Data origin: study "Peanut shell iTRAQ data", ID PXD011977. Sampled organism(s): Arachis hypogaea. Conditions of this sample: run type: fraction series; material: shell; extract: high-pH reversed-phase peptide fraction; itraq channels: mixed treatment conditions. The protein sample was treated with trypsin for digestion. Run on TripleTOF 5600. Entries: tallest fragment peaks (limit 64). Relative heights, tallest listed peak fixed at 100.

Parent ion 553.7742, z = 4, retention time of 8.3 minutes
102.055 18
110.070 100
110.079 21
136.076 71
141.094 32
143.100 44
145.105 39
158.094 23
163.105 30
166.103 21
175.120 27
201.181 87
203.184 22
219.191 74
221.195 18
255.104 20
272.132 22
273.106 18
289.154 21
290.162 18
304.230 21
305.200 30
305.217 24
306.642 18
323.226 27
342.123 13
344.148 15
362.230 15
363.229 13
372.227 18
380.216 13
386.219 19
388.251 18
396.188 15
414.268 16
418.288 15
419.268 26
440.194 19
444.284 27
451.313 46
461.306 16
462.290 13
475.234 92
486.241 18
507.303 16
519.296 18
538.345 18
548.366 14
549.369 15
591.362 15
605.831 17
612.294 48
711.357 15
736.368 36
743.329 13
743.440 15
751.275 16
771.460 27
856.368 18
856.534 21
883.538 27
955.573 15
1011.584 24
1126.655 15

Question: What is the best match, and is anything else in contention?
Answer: [+304.2054]-RFYIAGNTEDEHGEGGR, confident, 99%

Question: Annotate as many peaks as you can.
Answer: y1 175.120; y5 475.234; y6 612.294; y6++ 306.642; y8 856.368; b1 461.306; b3 771.460; b3++ 386.219; b5 955.573; b7 1126.655; b10++ 736.368; y1-NH3 158.094; y3-NH3 272.132; b2-NH3 591.362; b8-NH3++ 605.831; a3 743.440; immonium E 102.055; immonium H 110.070; immonium Y 136.076; whole tag 305.217

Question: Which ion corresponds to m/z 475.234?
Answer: The peak at m/z 475.234 is y5: the last 5 residues (GEGGR), charge 1+.

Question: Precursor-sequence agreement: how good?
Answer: Theory gives m/z 553.7726; the error is then +2.9 ppm.

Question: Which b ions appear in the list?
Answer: b1, b3, b5, b7 and b10.

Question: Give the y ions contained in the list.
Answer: y1, y5, y6 and y8.